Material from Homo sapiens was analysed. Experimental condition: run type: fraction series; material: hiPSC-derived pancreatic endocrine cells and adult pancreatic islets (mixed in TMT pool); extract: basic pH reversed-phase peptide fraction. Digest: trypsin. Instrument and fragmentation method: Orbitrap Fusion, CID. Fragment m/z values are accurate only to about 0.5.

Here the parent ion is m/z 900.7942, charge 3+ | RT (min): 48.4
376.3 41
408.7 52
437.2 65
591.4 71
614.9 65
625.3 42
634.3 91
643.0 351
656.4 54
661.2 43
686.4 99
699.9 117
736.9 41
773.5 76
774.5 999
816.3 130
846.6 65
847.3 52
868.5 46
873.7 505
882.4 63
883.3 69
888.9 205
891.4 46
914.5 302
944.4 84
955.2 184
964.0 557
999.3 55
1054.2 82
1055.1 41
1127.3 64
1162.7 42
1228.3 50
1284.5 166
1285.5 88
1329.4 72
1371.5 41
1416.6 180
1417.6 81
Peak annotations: y1 at 376.3, y3 at 591.4, y5 at 816.3, y5++ at 408.7, y6 at 873.7, y6++ at 437.2, y7 at 944.4, y10 at 1284.5, y10++ at 643.0, y11 at 1371.5, y11++ at 686.4, y12++ at 736.9, y16++ at 964.0, b4 at 661.2, b5 at 774.5, b7 at 999.3, b8 at 1127.3, b9 at 1228.3, b10 at 1329.4, b11 at 1416.6, b15++ at 914.5, b10-H2O++ at 656.4, b11-H2O++ at 699.9, y10-NH3++ or y10-H2O++ at 634.3, y16-H2O++ or y16-NH3++ at 955.2, y10 isotope at 1285.5, b11 isotope at 1417.6
Best match: (+229.16)-NEMGIPQQTTSPENAGPQNTK(+229.16) - very strong, 99%
Mods: a TMT 6/10/11-plex tag on the N-terminus and a TMT 6/10/11-plex tag on K21
Precursor mass error: +0.6 ppm
Bond coverage: 12 of 20
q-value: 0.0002
Protein match: Disks large-associated protein 5 (DLGAP5, Q15398)
Location: 652-672
Organism: Homo sapiens